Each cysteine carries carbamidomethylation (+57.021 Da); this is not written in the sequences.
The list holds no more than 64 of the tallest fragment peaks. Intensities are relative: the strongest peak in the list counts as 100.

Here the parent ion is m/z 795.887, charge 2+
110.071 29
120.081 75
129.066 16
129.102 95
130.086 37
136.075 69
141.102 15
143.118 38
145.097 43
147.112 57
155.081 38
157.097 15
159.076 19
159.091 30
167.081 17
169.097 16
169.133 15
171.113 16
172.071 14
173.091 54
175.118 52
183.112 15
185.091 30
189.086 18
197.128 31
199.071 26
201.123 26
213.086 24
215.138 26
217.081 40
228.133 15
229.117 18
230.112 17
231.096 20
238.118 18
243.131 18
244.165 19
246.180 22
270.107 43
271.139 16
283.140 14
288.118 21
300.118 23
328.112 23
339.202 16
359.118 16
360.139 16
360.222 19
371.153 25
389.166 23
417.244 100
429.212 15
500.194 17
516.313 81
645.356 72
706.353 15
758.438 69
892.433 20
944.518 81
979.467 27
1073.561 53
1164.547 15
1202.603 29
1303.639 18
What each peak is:
y1-H2O	129.102
y1-NH3	130.086
a2	145.097
y1	147.112
b2-H2O	155.081
int(VG)	157.097
Imm-W	159.091
int(GN)	172.071
b2	173.091
int(TD-CO)	189.086
int(TD-H2O)	199.071
int(EV-CO)	201.123
int(TE-H2O)	213.086
int(LE-CO)	215.138
int(TD)	217.081
int(EV)	229.117
int(TE)	231.096
int(LE)	243.131
y2	246.180
b3-H2O	270.107
int(VGN)	271.139
b3	288.118
int(TEE)	360.139
y3	360.222
b4-H2O	371.153
b4	389.166
y4	417.244
int(EWL)	429.212
b5-H2O	500.194
y5	516.313
y6	645.356
y7	758.438
y8	944.518
y9	1073.561
y10	1202.603
y11	1303.639
Call: ATDTEEWLEVGNVK (confidence 99%)
Mods: none | Formula: C69H107N17O26 | Monoisotopic mass: 1589.7573 Da | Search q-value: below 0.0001 | From protein: Uncharacterized protein (PTTT1_LOCUS22938, A0A8J9S566) | Position in protein: 80-93 | Organism: Phaeodactylum tricornutum | Observed mass: 1589.759 Da

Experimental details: Species: Phaeodactylum tricornutum. Sample details: material: cells. Enzyme used for proteolysis: trypsin. Tandem mass spectra were obtained on Q Exactive Plus.